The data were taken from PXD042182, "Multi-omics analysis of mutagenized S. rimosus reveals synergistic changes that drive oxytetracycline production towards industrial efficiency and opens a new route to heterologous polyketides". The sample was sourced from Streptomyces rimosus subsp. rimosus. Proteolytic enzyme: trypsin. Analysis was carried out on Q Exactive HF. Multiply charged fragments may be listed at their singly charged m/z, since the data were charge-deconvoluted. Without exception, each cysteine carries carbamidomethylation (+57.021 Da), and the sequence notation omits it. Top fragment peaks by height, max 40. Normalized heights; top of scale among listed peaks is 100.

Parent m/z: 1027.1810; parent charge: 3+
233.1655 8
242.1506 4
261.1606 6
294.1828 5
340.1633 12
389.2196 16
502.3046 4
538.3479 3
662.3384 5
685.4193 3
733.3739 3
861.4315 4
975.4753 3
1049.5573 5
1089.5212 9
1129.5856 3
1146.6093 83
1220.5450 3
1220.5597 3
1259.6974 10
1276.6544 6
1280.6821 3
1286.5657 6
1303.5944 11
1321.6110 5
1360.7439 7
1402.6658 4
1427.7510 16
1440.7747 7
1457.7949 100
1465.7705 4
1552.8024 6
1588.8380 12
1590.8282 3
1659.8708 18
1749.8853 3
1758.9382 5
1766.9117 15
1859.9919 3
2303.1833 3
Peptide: FLQLCAQNNMTVAMPTLPSNYFHLLR
Posterior probability: 99%
Matched intensity: 80% | Bond coverage: 19 of 25
Annotated peaks: 233.1655 a2; 242.1506 internal-LQ; 261.1606 b2; 389.2196 b3; 502.3046 b4; 538.3479 y4; 662.3384 b5; 685.4193 y5; 733.3739 b6; 861.4315 b7; 975.4753 b8; 1049.5573 y8; 1089.5212 b9; 1129.5856 y9-NH3; 1146.6093 y9; 1220.5597 b10; 1259.6974 y10; 1303.5944 b11-H2O; 1321.6110 b11; 1360.7439 y11; 1402.6658 b12-H2O; 1440.7747 y12-NH3; 1457.7949 y12; 1588.8380 y13; 1659.8708 y14; 1758.9382 y15; 1859.9919 y16